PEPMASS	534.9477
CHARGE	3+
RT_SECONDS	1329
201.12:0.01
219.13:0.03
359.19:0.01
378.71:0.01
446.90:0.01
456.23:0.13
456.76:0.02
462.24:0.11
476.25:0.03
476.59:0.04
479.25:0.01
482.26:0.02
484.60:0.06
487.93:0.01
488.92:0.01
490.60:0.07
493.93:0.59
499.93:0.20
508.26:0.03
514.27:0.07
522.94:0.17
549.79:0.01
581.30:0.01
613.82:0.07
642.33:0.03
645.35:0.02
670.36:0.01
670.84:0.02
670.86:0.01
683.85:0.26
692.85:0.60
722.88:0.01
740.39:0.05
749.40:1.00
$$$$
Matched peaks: 749.40: b15++, 692.85: b14++, 683.85: b14-H2O++, 613.82: b12++, 514.27: b10++, 740.39: b15-H2O++, 642.33: b13++, 219.13: y2, 456.76: b9++, 645.35: y13-H2O++, 482.26: y14+++, 722.88: y14++, 549.79: b11++, 359.19: y4-H2O, 201.12: y2-H2O, 378.71: b7++, 479.25: y10-H2O++, 581.30: y12-H2O++
Peptide: SAHKGFKGVDAQGTLS, probability 0.99
Elemental formula: C69H111N21O23
Monoisotopic mass: 1601.8162 Da
Precursor mass error: +3.2 ppm
Bond coverage: 9 of 15
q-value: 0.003
Taxon: Homo sapiens
Observed mass: 1601.821 Da
Order not fixed by the main ion series: S1-A2, H3-K7, G8-V9

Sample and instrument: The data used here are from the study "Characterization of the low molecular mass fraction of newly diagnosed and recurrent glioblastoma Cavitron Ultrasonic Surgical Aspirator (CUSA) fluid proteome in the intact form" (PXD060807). The sample under study is from Homo sapiens. The sample: material: CUSA fluid from 5-ALA positive periphery; clinical group: recurrent glioblastoma; extract: <10 kDa filtrate, intact peptides (FASP); pooling: pooled across patients. The peptides were analyzed without enzymatic digestion. Source instrument: LTQ Orbitrap Elite.